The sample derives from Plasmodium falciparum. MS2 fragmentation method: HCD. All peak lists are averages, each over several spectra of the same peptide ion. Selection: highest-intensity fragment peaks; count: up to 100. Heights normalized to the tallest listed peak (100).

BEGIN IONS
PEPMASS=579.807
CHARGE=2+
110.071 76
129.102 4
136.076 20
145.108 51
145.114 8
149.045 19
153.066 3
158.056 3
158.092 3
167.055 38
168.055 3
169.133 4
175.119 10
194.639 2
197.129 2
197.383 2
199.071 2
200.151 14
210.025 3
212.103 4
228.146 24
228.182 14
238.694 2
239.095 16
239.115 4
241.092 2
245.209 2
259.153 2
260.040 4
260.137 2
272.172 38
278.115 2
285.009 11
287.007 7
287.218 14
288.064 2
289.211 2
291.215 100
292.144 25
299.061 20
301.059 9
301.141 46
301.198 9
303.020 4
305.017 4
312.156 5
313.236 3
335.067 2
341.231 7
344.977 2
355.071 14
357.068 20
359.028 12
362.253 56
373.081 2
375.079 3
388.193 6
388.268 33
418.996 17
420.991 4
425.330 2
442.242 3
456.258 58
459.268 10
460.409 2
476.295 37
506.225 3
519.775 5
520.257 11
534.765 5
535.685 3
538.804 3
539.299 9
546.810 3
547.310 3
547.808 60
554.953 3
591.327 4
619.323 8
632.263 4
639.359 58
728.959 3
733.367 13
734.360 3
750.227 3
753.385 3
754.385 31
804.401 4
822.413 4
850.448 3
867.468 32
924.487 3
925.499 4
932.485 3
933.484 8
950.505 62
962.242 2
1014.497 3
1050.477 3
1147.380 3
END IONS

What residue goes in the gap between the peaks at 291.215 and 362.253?
Spacing 71.038 -> alanine (A), residue mass 71.037.

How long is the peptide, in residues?
The peptide is 7 residues long.

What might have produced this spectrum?
1. (itraq4)-M(ox)IDYNAK(itraq4), firm, 99%

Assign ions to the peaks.
291.215 y1
547.808 prec-64(2+)
456.258 b3-64
639.359 y4
362.253 y2
145.108 cleaved tag
476.295 y3
867.468 y6
754.385 y5
292.144 b1
136.076 immonium Y
733.367 b5-64
520.257 b3
459.268 y3-17
619.323 b4-64
341.231 b2-64
804.401 b6-64
734.360 b5-64 13C
850.448 y6-17
506.225 internal IDYN

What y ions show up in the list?
y1, y2, y3, y4, y5 and y6.